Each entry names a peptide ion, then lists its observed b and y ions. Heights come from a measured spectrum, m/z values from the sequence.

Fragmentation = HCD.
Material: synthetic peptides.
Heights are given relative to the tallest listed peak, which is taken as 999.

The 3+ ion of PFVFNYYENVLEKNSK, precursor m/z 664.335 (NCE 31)
147.113 [150] <y1> | 234.145 [70] <y2> | 245.128 [999] <b2> | 303.166 [20] <y5++> | 344.197 [320] <b3>
348.188 [210] <y3> | 359.708 [70] <y6++> | 409.243 [50] <y7++> | 466.264 [80] <y8++> | 476.283 [300] <y4>
491.265 [80] <b4> | 530.785 [50] <y9++> | 605.325 [539] <y5> | 612.317 [150] <y10++> | 693.849 [150] <y11++>
718.409 [709] <y6> | 750.870 [260] <y12++> | 768.372 [430] <b6> | 817.478 [170] <y7> | 824.404 [639] <y13++>
873.938 [579] <y14++> | 879.430 [30] <b14++> | 931.521 [250] <y8> | 947.473 [290] <y15++> | 1060.563 [280] <y9>
1174.520 [110] <b9> | 1223.627 [210] <y10> | 1273.589 [40] <b10> | 1386.690 [90] <y11> | 1500.733 [40] <y12>
1515.715 [20] <b12>

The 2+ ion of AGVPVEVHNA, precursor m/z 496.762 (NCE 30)
129.066 [10] <b2> | 204.098 [40] <y2> | 228.134 [70] <b3> | 341.157 [130] <y3> | 383.198 [999] <y7++>
432.732 [20] <y8++> | 440.225 [50] <y4> | 569.268 [130] <y5> | 668.336 [80] <y6> | 765.389 [340] <y7>

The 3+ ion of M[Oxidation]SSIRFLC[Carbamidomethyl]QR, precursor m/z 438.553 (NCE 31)
175.119 [330] <y1> | 232.108 [50] <y3++> | 235.075 [50] <b2> | 303.178 [190] <y2> | 362.184 [30] <y5++>
440.235 [480] <y6++> | 463.208 [649] <y3> | 496.777 [659] <y7++> | 540.293 [999] <y8++> | 576.292 [150] <y4>
583.809 [929] <y9++> | 723.361 [190] <y5>

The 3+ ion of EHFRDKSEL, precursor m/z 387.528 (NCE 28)
132.102 [985] <y1> | 267.109 [416] <b2> | 285.643 [55] <b4++> | 374.203 [222] <y6++> | 407.204 [69] <b6++>
414.177 [55] <b3> | 447.738 [999] <y7++> | 450.720 [624] <b7++> | 515.241 [791] <b8++> | 516.267 [513] <y8++>
591.298 [28] <y5> | 685.305 [153] <b5> | 813.400 [69] <b6> | 894.468 [55] <y7> | 900.432 [42] <b7>

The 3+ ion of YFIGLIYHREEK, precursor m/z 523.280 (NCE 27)
276.155 [20] <y2> | 311.139 [180] <b2> | 431.214 [20] <y6++> | 487.756 [50] <y7++> | 544.298 [40] <y8++>
561.299 [20] <y4> | 572.809 [420] <y9++> | 629.351 [999] <y10++> | 698.358 [40] <y5> | 702.885 [270] <y11++>
861.421 [60] <y6> | 974.505 [20] <y7>

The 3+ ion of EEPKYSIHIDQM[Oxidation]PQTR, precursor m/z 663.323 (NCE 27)
259.092 [200] <b2> | 492.743 [266] <b8++> | 501.278 [266] <y4> | 502.745 [133] <y8++> | 571.275 [266] <y9++>
606.798 [133] <b10++> | 648.313 [200] <y5> | 671.333 [200] <y11++> | 752.864 [466] <y12++> | 776.372 [200] <y6>
816.912 [133] <y13++> | 865.438 [999] <y14++> | 891.399 [400] <y7> | 984.479 [133] <b8> | 1004.483 [266] <y8>